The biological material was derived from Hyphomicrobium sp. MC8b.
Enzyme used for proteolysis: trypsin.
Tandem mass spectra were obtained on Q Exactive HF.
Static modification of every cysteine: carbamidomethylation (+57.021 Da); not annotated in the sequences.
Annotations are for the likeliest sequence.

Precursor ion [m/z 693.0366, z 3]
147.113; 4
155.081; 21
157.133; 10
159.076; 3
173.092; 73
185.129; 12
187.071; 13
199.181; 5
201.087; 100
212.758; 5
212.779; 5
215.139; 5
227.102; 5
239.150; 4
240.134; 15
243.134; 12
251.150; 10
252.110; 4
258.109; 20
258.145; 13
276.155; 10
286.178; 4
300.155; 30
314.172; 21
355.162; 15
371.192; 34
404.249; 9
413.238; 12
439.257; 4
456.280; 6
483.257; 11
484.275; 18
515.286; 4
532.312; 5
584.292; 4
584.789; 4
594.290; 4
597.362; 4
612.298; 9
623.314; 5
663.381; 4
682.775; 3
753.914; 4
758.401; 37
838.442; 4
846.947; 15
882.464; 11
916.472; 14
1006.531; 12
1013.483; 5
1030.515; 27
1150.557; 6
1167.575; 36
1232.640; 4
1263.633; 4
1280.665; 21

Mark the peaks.
b2 201.09; a2 173.09; y6 758.40; y10 1167.58; y6-NH3^2 371.19; internal-GEL 300.16; y9 1030.52; b3 314.17; y11 1280.67; internal-EQ 258.11; internal-PEQ 355.16; y15^2 846.95; y8 916.47; internal-GE 187.07; y2-H2O 258.15; internal-EI 243.13; internal-IA 185.13; internal-GELI 413.24; internal-PEQK 483.26; y16^2 882.46; internal-LH 251.15; y2 276.16; internal-IA-CO 157.13; internal-PEQKE 612.30; y3 404.25; y10-NH3 1150.56; internal-EI-CO 215.14; y9-NH3 1013.48; y4 532.31; internal-PE 227.10; y4-NH3 515.29; y10^2+i 584.79; a3 286.18; y1 147.11; y11-NH3 1263.63; y10^2 584.29; internal-HN 252.11; y13^2 753.91; y15-NH3^2 838.44; internal-GT 159.08

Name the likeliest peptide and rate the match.
AEIAGELILHNGTPEQKEK
Confidence: confident
Alternative assignments: none close

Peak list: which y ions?
y1, y2, y3, y4, y6, y8, y9, y10, y11, y13, y15 and y16.

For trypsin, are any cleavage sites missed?
The missed-cleavage count is 1, with no cut after K17.